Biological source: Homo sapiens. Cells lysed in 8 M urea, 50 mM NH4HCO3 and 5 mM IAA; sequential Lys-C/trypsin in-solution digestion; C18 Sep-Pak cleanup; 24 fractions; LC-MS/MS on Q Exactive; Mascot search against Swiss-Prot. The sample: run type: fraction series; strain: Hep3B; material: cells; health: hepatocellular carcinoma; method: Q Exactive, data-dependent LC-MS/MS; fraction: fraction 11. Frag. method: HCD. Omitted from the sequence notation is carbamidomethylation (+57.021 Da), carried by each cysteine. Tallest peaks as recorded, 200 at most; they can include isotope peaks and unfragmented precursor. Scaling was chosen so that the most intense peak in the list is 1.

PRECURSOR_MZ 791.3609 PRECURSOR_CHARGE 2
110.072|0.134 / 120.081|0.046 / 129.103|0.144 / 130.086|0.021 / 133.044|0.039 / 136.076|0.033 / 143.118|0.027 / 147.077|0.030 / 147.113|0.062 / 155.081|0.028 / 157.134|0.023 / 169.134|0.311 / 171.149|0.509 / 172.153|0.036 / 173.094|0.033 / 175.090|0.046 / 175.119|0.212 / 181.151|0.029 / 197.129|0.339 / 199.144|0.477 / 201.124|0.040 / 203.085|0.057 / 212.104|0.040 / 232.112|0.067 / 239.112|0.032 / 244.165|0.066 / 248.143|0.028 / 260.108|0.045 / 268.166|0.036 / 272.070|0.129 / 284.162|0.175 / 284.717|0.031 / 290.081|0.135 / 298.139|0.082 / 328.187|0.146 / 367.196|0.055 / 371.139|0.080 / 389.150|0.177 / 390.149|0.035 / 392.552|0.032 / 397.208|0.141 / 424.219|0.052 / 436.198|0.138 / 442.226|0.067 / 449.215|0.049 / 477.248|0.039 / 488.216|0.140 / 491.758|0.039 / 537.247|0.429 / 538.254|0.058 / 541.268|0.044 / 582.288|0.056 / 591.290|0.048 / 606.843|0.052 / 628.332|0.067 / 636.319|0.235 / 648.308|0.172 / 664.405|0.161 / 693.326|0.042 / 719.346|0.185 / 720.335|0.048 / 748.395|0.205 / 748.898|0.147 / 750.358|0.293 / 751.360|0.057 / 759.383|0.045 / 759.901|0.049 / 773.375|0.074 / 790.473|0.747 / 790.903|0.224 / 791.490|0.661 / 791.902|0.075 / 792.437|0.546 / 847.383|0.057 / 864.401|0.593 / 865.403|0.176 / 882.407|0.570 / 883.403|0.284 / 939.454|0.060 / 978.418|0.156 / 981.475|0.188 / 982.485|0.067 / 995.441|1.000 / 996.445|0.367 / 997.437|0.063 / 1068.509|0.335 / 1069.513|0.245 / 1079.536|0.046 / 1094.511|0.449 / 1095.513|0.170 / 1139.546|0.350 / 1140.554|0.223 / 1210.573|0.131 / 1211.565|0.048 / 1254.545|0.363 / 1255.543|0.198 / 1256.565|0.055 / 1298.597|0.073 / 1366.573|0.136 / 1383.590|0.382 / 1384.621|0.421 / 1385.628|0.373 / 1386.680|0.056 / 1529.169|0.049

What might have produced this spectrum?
{"VVECVMNNVTCTR": 0.99}

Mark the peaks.
Imm-C(cam) = 133.044, a2 = 171.149, a2 isotope = 172.153, y1 = 175.119, b2 = 199.144, internal VT = 201.124, internal CV-CO = 232.112, internal CV = 260.108, internal EC-H2O = 272.070, internal EC = 290.081, b3 = 328.187, internal VEC-H2O = 371.139, internal VEC = 389.150, y3 = 436.198, b4 = 488.216, y4 = 537.247, y4 isotope = 538.254, y5 = 636.319, y6 = 750.358, y6 isotope = 751.360, y7 = 864.401, y7 isotope = 865.403, y8-NH3 = 978.418, y8 = 995.441, y8 isotope = 996.445, y9 = 1094.511, y9 isotope = 1095.513, y10 = 1254.545, y10 isotope = 1255.543, y11 = 1383.590

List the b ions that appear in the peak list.
b2, b3 and b4.

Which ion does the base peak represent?
The ion at m/z 995.441 is y8, corresponding to the last 8 residues (MNNVTCTR), charge 1+.